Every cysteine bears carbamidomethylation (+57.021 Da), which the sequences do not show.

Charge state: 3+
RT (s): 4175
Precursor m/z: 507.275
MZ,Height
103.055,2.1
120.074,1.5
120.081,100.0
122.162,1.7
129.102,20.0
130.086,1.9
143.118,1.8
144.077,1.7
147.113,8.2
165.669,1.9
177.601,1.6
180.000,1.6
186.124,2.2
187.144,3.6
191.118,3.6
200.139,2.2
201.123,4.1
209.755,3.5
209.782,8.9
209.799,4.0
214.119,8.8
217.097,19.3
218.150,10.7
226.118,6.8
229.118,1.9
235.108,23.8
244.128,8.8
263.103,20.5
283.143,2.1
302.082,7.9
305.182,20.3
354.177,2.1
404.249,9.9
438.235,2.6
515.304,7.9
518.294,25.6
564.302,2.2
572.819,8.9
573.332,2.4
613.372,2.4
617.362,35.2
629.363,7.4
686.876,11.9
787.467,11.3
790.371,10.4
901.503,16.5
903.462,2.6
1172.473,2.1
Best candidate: FDIDKNGIVNVSAK
ID confidence: firm
Modified residues: none
Elemental formula: C67H110N18O22
Bonds covered: 13 of 13
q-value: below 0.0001
Precursor neutral mass: 1518.803 Da
Stretches of unproven order: none
Peak identities:
  120.081 imm(F)
  617.362 y6
  518.294 y5
  235.108 a2
  263.103 b2
  305.182 y3
  129.102 y1-H2O
  901.503 y9
  686.876 y13++
  787.467 y8
  218.150 y2
  790.371 b7
  404.249 y4
  572.819 y11++
  214.119 VN internal
  244.128 DK internal
  147.113 y1
  515.304 y10++
  629.363 y12++
  201.123 y2-NH3
  903.462 b8
  186.124 VN-CO internal
  200.139 y2-H2O
  564.302 y11-NH3++
  130.086 y1-NH3
  229.118 DI internal

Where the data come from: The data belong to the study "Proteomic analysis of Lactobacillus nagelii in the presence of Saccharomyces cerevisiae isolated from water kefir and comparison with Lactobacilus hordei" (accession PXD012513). Experimental condition: organism: Liquorilactobacillus hordei; strain: TMW 1.1822; material: whole culture cells; treatment: none (single culture); time: 10 hour; medium: water kefir medium. Proteins were subjected to digestion with trypsin. Fragment spectra were generated by HCD and measured on Q Exactive HF.